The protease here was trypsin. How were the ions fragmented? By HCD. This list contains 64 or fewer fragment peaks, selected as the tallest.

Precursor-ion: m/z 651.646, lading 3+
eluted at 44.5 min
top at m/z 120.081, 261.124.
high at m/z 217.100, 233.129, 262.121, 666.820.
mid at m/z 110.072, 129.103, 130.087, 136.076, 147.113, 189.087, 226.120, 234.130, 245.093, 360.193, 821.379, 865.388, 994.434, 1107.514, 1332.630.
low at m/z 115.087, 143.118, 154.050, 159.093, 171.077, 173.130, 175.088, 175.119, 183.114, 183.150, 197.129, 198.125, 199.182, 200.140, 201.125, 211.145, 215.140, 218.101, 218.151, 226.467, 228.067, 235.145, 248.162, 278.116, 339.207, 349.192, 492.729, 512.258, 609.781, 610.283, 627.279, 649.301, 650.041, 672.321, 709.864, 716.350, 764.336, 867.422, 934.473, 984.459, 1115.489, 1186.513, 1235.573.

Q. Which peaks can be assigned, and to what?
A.
y(1) +K: 147.113
y(2) +A: 218.151
y(3) +M: 349.192
y(4) +Y: 512.258
y(5) +D: 627.279
y(6) +H: 764.336
y(7) +T: 865.388
y(8) +E: 994.434
y(9) +I: 1107.514
y(10) +Q: 1235.573
y(11) +P: 1332.630
y(11)(2+): 666.820
y(12)(2+) +V: 716.350
b(2) +FN: 262.121
y(1)-H2O: 129.103
y(1)-NH3: 130.087
y(2)-H2O: 200.140
y(2)-NH3: 201.125
y(10)-NH3(2+): 609.781
b(2)-NH3: 245.093
VP internal: 197.129
PQ-CO internal: 198.125
PQ internal: 226.120
PY-CO internal: 233.129
PY internal: 261.124
PQI internal: 339.207
PYV internal: 360.193
H immonium: 110.072
F immonium: 120.081
Y immonium: 136.076
y(10)-NH3(2+) M+1: 610.283

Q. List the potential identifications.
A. FNPYVPQIETHDYMAK - 99%

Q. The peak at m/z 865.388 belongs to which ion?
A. m/z: 865.388 | Ion: y(7) | Description: the last 7 residues (THDYMAK), charge 1+

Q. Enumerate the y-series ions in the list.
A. y1, y2, y3, y4, y5, y6, y7, y8, y9, y10, y11 and y12.